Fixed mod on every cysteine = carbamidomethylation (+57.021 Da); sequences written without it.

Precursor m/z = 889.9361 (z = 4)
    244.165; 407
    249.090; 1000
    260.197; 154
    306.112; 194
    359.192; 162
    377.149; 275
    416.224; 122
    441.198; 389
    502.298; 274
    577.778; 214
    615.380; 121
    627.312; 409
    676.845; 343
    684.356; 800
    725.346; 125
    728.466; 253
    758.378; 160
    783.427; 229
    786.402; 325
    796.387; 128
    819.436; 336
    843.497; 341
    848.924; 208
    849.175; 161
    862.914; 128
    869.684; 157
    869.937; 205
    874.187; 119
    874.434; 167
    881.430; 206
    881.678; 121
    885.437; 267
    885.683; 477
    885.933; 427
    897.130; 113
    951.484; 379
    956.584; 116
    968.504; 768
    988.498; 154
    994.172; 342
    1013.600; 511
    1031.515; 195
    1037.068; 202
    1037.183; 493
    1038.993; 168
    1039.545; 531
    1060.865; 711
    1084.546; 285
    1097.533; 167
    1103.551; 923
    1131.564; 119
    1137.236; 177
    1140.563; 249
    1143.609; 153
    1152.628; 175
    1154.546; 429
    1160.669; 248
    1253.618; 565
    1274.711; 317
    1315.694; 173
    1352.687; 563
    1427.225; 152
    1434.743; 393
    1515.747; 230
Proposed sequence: M(ox)TGAAEQYQYILRDESLHCNFGIDLINQIK
Confidence: confident
Modifications: oxidation on M1
Elemental formula: C155H242N42O50S2
Calculated monoisotopic mass: 3555.7126 Da
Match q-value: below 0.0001
Protein: Ribonucleoside-diphosphate reductase subunit beta (nrdB, Q0K6R2)
Peak annotations: 260.197: y2, 502.298: y4, 615.380: y5, 728.466: y6, 843.497: y7, 956.584: y8, 1013.600: y9, 1160.669: y10, 1274.711: y11, 1434.743: y12, 786.402: y13^2+, 897.130: y22^3+, 951.484: y23^3+, 994.172: y24^3+, 1037.183: y25^3+, 1060.865: y26^3+, 1084.546: y27^3+, 1103.551: y28^3+, 1137.236: y29^3+, 249.090: b2, 306.112: b3, 377.149: b4, 885.437: prec-H2O^4+, 885.683: prec-NH3^4+, 885.933: prec-NH3^4+ 13C

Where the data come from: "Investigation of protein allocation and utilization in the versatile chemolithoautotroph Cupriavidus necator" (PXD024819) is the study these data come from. The sample comes from Cupriavidus necator H16. Bead-beating lysis in urea/TEAB, DTT reduction, chloroacetamide alkylation, Lys-C and trypsin digestion, SPE cleanup; nanoLC C18 (50 cm) 90 min gradient on Q Exactive HF, data-dependent top-8 acquisition, label-free. Conditions of this sample: strain: H16 (DSM 428); genome: GCA_000009285.2; material: whole cells; setting: chemostat steady state; medium: minimal medium, ammonium limitation (fructose carbon source); dilution rate: 0.25 per hour. Digestion: trypsin. Which instrument and fragmentation? Q Exactive HF and HCD.